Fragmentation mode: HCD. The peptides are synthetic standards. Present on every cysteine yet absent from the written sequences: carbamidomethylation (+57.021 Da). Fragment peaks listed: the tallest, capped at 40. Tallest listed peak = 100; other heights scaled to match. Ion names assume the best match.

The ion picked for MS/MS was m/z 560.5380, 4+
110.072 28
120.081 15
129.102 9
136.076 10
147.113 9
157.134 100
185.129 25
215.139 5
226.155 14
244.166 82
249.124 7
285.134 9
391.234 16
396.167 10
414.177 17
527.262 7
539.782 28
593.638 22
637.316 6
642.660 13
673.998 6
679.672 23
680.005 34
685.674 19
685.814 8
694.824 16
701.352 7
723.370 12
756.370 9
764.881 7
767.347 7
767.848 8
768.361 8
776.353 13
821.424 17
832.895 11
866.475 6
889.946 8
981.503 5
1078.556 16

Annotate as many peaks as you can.
imm. H = 110.072, imm. F = 120.081, y1-H2O = 129.102, imm. Y = 136.076, y1 = 147.113, a2 = 157.134, b2 = 185.129, y2-H2O = 226.155, y2 = 244.166, FH internal = 285.134, y3 = 391.234, EFH-H2O internal = 396.167, EFH internal = 414.177, LEFH internal = 527.262, y9++ = 539.782, y15+++ = 593.638, y16+++ = 642.660, y17+++ = 685.674, y18+++ = 723.370, y13-NH3++ = 756.370, y13++ = 764.881, y14++ = 821.424, y7 = 866.475, y15++ = 889.946, y8 = 981.503, y9 = 1078.556

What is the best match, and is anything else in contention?
ALEFHLQANHPDAQYLFPK
Probability correct: 99%

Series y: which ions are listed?
y1, y2, y3, y7, y8, y9, y13, y14, y15, y16, y17 and y18.

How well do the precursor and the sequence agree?
The expected m/z is 560.5378, making the error +0.3 ppm.

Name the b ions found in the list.
b2.